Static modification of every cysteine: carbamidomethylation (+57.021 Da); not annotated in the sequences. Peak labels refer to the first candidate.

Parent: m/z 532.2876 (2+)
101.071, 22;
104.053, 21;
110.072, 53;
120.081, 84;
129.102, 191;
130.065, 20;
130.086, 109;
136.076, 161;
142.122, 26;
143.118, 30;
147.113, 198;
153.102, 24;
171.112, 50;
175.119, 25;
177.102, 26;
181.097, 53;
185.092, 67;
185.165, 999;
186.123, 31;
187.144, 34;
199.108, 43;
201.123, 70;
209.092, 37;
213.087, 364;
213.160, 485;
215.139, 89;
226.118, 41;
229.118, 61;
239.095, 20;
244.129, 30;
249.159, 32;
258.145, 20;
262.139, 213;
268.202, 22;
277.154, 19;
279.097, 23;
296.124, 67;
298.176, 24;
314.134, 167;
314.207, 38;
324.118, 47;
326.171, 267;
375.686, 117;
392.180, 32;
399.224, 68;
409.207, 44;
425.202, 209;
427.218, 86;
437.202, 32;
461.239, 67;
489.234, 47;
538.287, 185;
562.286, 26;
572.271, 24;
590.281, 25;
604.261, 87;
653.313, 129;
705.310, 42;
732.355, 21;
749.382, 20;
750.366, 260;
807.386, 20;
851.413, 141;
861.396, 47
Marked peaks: 147.113 -> y1, 262.139 -> y2, 425.202 -> y3, 538.287 -> y4, 653.313 -> y5, 750.366 -> y6, 375.686 -> y6²⁺, 851.413 -> y7, 213.160 -> b2, 314.207 -> b3, 129.102 -> y1-H2O, 130.086 -> y1-NH3, 244.129 -> y2-H2O, 732.355 -> y6-H2O, 185.165 -> a2, 171.112 -> internal TP-CO, 181.097 -> internal TP-H2O, 185.092 -> internal PD-CO, 187.144 -> internal LT-CO, 199.108 -> internal TP, 201.123 -> internal DL-CO, 213.087 -> internal PD, 215.139 -> internal LT, 229.118 -> internal DL, 249.159 -> internal LY-CO, 277.154 -> internal LY, 279.097 -> internal YN[+0.9840], 296.124 -> internal TPD-H2O, 314.134 -> internal TPD, 326.171 -> internal PDL, 392.180 -> internal DLY, 427.218 -> internal LTPD, 489.234 -> internal PDLY, 604.261 -> internal PDLYN[+0.9840], 136.076 -> immonium Y
Peptide: VLTPDLYN[+0.9840]K
Reliability: very high, 99%
Precursor mass error: +0.9 ppm
Bond coverage: 7 of 8
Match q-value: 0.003
Protein match: Creatine kinase M-type (Ckm, P07310)
Position in protein: 33-41
Order not shown by the fragments: V1-L2

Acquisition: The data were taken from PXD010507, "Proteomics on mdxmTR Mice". Species sampled: Mus musculus. Digestion was done with trypsin. Instrument of acquisition: Q Exactive.